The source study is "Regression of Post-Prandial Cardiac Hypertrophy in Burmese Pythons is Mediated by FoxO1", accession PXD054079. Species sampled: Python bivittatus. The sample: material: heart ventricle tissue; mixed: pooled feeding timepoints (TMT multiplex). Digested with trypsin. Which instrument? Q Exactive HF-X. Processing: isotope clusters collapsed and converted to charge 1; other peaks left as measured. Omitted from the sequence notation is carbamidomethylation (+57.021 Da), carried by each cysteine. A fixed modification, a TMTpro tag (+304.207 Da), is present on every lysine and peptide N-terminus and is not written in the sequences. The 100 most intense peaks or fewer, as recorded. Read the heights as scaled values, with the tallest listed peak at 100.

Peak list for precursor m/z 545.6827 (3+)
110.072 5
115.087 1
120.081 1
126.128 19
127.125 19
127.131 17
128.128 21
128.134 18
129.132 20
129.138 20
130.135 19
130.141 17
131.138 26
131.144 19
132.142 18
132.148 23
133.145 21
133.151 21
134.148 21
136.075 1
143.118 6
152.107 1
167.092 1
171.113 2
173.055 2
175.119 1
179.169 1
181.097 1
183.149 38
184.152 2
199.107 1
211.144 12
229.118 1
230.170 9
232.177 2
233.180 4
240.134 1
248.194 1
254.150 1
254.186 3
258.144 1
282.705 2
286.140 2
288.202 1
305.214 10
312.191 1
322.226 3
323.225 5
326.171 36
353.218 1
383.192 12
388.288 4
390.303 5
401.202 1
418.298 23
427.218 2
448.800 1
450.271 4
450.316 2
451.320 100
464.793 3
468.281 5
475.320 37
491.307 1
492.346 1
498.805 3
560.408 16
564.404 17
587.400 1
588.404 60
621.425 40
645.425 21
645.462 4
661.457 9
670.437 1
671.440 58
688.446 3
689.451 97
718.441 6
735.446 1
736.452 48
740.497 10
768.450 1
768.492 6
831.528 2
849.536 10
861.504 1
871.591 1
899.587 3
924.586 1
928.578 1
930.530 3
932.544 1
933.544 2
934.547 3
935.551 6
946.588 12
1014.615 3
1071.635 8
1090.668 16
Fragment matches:
m/z 451.320: y1
m/z 564.404: y2
m/z 282.705: y2++
m/z 621.425: y3
m/z 736.452: y4
m/z 849.536: y5
m/z 946.588: y6
m/z 418.298: b1
m/z 475.320: b2
m/z 588.404: b3
m/z 689.451: b4
m/z 899.587: b6
m/z 1014.615: b7
m/z 1071.635: b8
m/z 718.441: y4-H2O
m/z 831.528: y5-H2O
m/z 928.578: y6-H2O
m/z 464.793: y6-H2O++
m/z 671.440: b4-H2O
m/z 768.492: b5-H2O
m/z 390.303: a1
m/z 560.408: a3
m/z 661.457: a4
m/z 871.591: a6
m/z 143.118: internal GL-CO
m/z 171.113: internal GL
m/z 173.055: internal DG
m/z 181.097: internal TP-H2O
m/z 183.149: internal PL-CO
m/z 199.107: internal TP
m/z 211.144: internal PL
m/z 229.118: internal LD
m/z 286.140: internal LDG
m/z 312.191: internal LTP
m/z 326.171: internal PLD
m/z 383.192: internal PLDG
m/z 427.218: internal TPLD
m/z 305.214: intact tag
m/z 126.128: reporter ion
m/z 127.125: reporter ion
m/z 127.131: reporter ion
m/z 128.128: reporter ion
m/z 128.134: reporter ion
m/z 129.132: reporter ion
m/z 129.138: reporter ion
m/z 130.135: reporter ion
m/z 130.141: reporter ion
m/z 131.138: reporter ion
m/z 131.144: reporter ion
m/z 132.142: reporter ion
m/z 132.148: reporter ion
m/z 133.145: reporter ion
m/z 133.151: reporter ion
m/z 134.148: reporter ion
m/z 184.152: internal PL-CO isotope
Rank 1: LGLTPLDGLK, confident, 99%
Calculated monoisotopic mass: 1634.0264 Da | Intensity explained: 88% | Cleavages seen: 9 of 9 | Order taken from the database: none